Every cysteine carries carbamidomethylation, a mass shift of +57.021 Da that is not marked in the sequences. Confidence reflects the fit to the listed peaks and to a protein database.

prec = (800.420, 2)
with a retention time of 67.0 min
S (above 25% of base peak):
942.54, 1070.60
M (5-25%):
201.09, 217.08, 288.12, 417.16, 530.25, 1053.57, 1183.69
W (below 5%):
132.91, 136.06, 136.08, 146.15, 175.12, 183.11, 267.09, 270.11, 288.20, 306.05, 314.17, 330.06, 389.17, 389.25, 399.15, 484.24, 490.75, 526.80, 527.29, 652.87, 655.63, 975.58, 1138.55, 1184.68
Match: SEAEIQPQTQVTLR
Confidence: 0.99
Modified residues: none
Calculated monoisotopic mass: 1598.8264 Da
Bonds covered: 8 of 13
Protein: Inactive tyrosine-protein kinase 7 (Ptk7, Q8BKG3)
Species: Mus musculus
Neutral mass: 1598.825 Da
Specificity: one end was not made by the enzyme
Fragment ions: y1 175.12, y2 288.20, y3 389.25, y8 942.54, y9 1070.60, y10 1183.69, b2 217.08, b3 288.12, b4 417.16, b5 530.25, y9-NH3 1053.57, y9-H2O++ 526.80, y9-NH3++ 527.29, b3-H2O 270.11, b4-H2O 399.15, a4 389.17, int EA 201.09, int AEI 314.17

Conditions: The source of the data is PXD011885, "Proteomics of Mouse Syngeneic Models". Organism(s): Mus musculus. Recorded for this sample: strain: EMT6; tumor type: breast cancer; extract: membrane-enriched fraction. Protein digestion was performed with trypsin. Fragmentation: HCD; instrument: Q Exactive.